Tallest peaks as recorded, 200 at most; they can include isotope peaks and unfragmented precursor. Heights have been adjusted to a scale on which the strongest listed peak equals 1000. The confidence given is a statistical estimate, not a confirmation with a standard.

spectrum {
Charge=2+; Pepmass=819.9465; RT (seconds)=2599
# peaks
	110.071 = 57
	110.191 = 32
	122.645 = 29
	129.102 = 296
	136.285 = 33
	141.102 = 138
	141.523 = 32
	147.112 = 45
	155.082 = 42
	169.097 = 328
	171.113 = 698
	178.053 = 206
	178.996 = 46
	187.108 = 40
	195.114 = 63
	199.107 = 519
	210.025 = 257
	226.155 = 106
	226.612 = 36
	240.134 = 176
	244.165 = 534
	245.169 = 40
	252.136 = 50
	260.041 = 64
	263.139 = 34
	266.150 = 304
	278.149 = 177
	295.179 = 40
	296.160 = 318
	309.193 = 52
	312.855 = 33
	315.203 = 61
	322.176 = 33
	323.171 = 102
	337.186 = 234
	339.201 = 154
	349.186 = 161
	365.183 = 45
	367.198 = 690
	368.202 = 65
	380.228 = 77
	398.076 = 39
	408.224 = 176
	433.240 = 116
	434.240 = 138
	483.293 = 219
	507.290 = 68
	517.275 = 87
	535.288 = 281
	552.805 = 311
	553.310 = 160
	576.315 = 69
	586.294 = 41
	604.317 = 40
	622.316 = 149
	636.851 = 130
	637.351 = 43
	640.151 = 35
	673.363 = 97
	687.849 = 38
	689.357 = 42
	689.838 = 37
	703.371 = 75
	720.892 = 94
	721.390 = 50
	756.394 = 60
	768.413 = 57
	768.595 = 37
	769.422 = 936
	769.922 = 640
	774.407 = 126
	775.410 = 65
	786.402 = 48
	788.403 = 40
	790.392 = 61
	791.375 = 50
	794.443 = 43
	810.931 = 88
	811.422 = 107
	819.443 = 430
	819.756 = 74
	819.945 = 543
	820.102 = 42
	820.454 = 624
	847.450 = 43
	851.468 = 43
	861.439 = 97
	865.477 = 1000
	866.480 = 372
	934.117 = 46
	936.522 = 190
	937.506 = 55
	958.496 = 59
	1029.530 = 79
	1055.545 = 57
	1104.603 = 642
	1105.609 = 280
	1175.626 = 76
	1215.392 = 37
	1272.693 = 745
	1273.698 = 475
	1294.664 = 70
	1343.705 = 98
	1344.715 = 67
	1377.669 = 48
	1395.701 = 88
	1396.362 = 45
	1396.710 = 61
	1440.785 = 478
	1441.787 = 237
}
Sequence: TPPAPAPAAPPSTPAAPK, 99%
Modifications: none | Calculated monoisotopic mass: 1637.8777 Da | Mass error: +0.5 ppm | Matched intensity: 78% | Species: Homo sapiens | Cleavage: one end was not made by the enzyme | Order not fixed by the main ion series: P7-A8, P11-S12, P14-A15
Assigned peaks:
y1-H2O: 129.10
int. PA-CO: 141.10
y1: 147.11
int. PA: 169.10
a2: 171.11
int. PP: 195.11
b2: 199.11
y2-H2O: 226.16
int. APA: 240.13
y2: 244.17
y2+i: 245.17
int. PPA: 266.15
b3-H2O: 278.15
b3: 296.16
y3: 315.20
int. PAPA: 337.19
a4: 339.20
b4-H2O: 349.19
b4: 367.20
b4+i: 368.20
int. PAPAA: 408.22
y9^2: 433.24
int. PPAPA: 434.24
y5: 483.29
a6: 507.29
b6-H2O: 517.28
b6: 535.29
y12^2: 552.81
y12^2+i: 553.31
y14^2: 636.85
y14^2+i: 637.35
b8: 703.37
y16^2: 720.89
y16^2+i: 721.39
b9-H2O: 756.39
y8: 768.41
y17^2: 769.42
y17^2+i: 769.92
b9: 774.41
b9+i: 775.41
prec-H2O^2: 810.93
prec-NH3^2: 811.42
prec^2: 819.95
y9: 865.48
y9+i: 866.48
y10: 936.52
b12: 1055.55
y12: 1104.60
y12+i: 1105.61
y13: 1175.63
y14: 1272.69
y14+i: 1273.70
b16: 1395.70
b16+i: 1396.71
y16: 1440.79
y16+i: 1441.79

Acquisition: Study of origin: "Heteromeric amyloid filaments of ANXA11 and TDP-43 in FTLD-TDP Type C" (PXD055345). The sample material stems from Homo sapiens. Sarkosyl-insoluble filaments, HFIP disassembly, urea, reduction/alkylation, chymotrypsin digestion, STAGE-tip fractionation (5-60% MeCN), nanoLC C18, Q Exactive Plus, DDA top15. The sample: material: prefrontal cortex, sarkosyl-insoluble filament extract; clinical group: FTLD-TDP type C; extract: sarkosyl-insoluble, chymotrypsin digest; fraction: 3. Peptides were generated by digestion with chymotrypsin. Fragmentation by HCD; spectra measured on Q Exactive Plus.